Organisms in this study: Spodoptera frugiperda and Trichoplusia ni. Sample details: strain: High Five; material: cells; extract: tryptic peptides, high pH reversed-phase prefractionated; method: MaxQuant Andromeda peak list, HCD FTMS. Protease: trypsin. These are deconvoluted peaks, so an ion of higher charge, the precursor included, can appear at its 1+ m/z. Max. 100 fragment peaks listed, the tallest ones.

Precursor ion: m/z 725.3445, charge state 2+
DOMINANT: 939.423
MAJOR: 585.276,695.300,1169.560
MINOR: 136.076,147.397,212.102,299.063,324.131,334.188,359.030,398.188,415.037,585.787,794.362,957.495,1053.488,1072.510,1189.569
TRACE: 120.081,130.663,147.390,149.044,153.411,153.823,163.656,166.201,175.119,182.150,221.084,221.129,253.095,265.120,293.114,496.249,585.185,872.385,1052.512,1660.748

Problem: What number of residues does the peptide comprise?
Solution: Number of residues: 11.

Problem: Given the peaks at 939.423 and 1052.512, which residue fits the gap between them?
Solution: The interval measures 113.089 and matches leucine or isoleucine (L/I), residue mass 113.084.

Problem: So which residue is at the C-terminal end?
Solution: Arginine (R)

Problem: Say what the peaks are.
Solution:
  175.119 y1
  695.300 y5
  939.423 y7
  1052.512 y8
  1189.569 y9
  398.188 b3
  334.188 b3-CH4SO
  120.081 imm F

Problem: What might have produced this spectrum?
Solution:
1. LM(ox)HIPFEDFER, 99%

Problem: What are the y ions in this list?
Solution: y1, y5, y7, y8 and y9.

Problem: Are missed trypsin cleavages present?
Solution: No missed sites.